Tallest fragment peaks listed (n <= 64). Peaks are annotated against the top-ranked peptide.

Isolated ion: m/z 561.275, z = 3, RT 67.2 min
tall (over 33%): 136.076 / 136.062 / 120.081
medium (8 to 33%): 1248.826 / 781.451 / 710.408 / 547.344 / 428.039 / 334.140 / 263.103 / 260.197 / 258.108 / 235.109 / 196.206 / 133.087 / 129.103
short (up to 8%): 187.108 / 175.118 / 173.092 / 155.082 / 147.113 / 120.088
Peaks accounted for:
- 120.081: imm F
- 129.103: y1-H2O
- 136.076: imm Y
- 147.113: y1
- 173.092: a2
- 187.108: int(SV)
- 235.109: int(FS)
- 258.108: b3
- 260.197: y2
- 263.103: int(FD)
- 334.140: int(EGF)
- 547.344: y5
- 710.408: y6
- 781.451: y7
Top hit: AEGFSFDFAYTSVLK
Est. probability: 0.90
Close rivals: none found
Modified residues: none
Molecular formula: C80H112N16O24
Matched intensity: 64%
Protein match: 2,3-bisphosphoglycerate-dependent phosphoglycerate mutase (gpmA, A6T6I3)
Residues: 47-61
Species: Klebsiella pneumoniae
Order taken from the database: A1-G3, F4-F8, T11-V13

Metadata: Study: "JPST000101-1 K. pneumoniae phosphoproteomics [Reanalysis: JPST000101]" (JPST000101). Sample organism: Klebsiella pneumoniae. Phosphoproteomics of bacteria using a phosphopeptide enrichment protocol designed to identify over 1000 phosphopeptides from a single bacterial sample, used to define serine/threonine phosphorylation motifs. The sample: extract: phosphopeptide enrichment. Protease: trypsin. The measurements were made on TripleTOF 5600.